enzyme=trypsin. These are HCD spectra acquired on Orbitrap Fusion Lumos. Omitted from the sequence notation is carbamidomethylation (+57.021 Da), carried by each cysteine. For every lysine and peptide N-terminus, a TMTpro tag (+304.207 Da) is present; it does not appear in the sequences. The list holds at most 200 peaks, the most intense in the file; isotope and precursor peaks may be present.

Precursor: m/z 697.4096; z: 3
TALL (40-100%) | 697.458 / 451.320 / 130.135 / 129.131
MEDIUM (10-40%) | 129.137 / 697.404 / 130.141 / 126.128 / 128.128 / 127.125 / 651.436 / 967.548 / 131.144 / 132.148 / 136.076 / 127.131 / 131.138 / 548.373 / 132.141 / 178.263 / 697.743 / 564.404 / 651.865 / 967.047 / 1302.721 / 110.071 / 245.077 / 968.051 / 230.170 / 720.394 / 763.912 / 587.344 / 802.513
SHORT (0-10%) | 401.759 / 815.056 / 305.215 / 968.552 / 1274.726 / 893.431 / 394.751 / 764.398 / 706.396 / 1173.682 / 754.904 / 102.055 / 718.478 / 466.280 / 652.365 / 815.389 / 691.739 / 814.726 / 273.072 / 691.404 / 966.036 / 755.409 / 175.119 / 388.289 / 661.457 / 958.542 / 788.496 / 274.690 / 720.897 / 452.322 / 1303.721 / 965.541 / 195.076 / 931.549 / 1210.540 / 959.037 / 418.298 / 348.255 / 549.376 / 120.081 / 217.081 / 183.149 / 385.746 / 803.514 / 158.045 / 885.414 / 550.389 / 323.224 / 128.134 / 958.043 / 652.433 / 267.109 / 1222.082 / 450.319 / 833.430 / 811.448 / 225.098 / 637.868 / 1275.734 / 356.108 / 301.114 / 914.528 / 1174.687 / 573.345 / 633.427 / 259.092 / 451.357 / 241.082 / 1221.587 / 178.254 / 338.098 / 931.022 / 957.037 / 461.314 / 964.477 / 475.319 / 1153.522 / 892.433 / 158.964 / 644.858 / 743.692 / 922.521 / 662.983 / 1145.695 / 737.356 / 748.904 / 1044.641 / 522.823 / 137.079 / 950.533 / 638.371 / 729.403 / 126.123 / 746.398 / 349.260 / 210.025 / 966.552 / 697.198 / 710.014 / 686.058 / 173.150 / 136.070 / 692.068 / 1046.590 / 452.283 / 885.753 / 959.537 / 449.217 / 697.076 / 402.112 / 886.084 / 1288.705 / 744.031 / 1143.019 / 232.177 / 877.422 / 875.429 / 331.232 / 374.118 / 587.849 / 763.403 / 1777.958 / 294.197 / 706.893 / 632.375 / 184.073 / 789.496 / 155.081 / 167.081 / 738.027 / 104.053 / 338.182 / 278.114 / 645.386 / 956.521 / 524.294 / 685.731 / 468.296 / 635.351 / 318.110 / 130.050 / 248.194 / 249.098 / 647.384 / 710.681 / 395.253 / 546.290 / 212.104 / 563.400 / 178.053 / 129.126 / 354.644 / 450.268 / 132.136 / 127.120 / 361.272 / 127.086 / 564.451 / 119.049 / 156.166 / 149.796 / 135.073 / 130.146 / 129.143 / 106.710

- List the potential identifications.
  - RILDEIEEHSIK - 99%

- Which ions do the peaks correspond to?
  [(451.320, "y(1)"), (130.135, "reporter"), (129.131, "reporter"), (129.137, "reporter"), (697.404, "precursor³⁺"), (130.141, "reporter"), (126.128, "reporter"), (128.128, "reporter"), (127.125, "reporter"), (651.436, "y(3)"), (131.144, "reporter"), (132.148, "reporter"), (127.131, "reporter"), (131.138, "reporter"), (132.141, "reporter"), (697.743, "precursor³⁺+i"), (564.404, "y(2)"), (651.865, "b(8)²⁺"), (1302.721, "b(8)"), (110.071, "imm H"), (245.077, "DE internal"), (720.394, "b(9)²⁺"), (763.912, "b(10)²⁺"), (587.344, "b(7)²⁺"), (802.513, "b(4)"), (401.759, "b(4)²⁺"), (305.215, "intact tag"), (1274.726, "a(8)"), (394.751, "y(4)²⁺"), (1173.682, "b(7)"), (754.904, "b(10)-H2O²⁺"), (102.055, "imm E"), (466.280, "b(5)²⁺"), (652.365, "b(8)²⁺+i"), (691.739, "precursor-H2O³⁺+i"), (691.404, "precursor-H2O³⁺"), (755.409, "b(10)-H2O²⁺+i"), (788.496, "y(4)"), (720.897, "b(9)²⁺+i"), (452.322, "y(1)+i"), (1303.721, "b(8)+i"), (931.549, "b(5)"), (217.081, "DE-CO internal"), (385.746, "y(4)-H2O²⁺"), (803.514, "b(4)+i"), (128.134, "reporter"), (267.109, "EH internal"), (811.448, "b(11)-H2O²⁺"), (225.098, "HS internal"), (1275.734, "a(8)+i"), (914.528, "b(5)-NH3"), (1174.687, "b(7)+i"), (633.427, "y(3)-H2O"), (259.092, "EE internal"), (241.082, "EE-H2O internal"), (461.314, "b(1)"), (644.858, "y(8)²⁺"), (1044.641, "b(6)"), (522.823, "b(6)²⁺"), (126.123, "reporter"), (692.068, "precursor-H2O³⁺+2i"), (1046.590, "y(6)"), (1288.705, "y(8)"), (587.849, "b(7)²⁺+i"), (789.496, "y(4)+i"), (338.182, "HSI internal"), (249.098, "EH-H2O internal"), (395.253, "y(4)²⁺+i"), (129.126, "reporter"), (450.268, "y(5)-H2O²⁺"), (132.136, "reporter"), (127.120, "reporter"), (130.146, "reporter"), (129.143, "reporter")]

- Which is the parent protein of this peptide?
  Septin-2 (Septin2, P42208), residues 198 to 209.